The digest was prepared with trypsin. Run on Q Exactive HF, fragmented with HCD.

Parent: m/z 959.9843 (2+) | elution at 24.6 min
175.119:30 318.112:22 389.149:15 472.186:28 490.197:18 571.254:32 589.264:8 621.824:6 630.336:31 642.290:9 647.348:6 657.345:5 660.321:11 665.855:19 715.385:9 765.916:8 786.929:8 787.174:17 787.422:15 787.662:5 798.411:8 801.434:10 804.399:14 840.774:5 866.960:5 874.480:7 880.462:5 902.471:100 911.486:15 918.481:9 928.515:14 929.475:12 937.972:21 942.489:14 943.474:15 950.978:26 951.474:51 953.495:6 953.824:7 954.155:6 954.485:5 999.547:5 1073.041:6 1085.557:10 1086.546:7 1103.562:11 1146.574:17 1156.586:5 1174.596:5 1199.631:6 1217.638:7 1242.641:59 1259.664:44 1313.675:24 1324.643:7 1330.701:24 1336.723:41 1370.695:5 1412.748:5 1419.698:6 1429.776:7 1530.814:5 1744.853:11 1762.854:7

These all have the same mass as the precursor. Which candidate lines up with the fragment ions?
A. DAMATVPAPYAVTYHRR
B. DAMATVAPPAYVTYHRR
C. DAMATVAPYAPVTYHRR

C fits best.

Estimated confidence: 99%
Fragment assignments:
ion	m/z
y(1)	175.119
b(3)	318.112
b(4)	389.149
b(5)-H2O	472.186
b(5)	490.197
b(6)-H2O	571.254
b(6)	589.264
y(10)-NH3++	621.824
y(10)++	630.336
b(7)-H2O	642.290
y(11)-NH3++	657.345
y(11)++	665.855
y(12)++	715.385
y(13)++	765.916
y(14)++	801.434
y(15)++	866.960
y(16)++	902.471
y(7)-NH3	911.486
y(7)	928.515
parent-H2O++	950.978
parent-NH3++	951.474
y(8)	999.547
y(10)-NH3	1242.641
y(10)	1259.664
y(11)-NH3	1313.675
y(11)	1330.701
y(12)-NH3	1412.748
y(12)	1429.776
y(13)	1530.814
b(16)	1744.853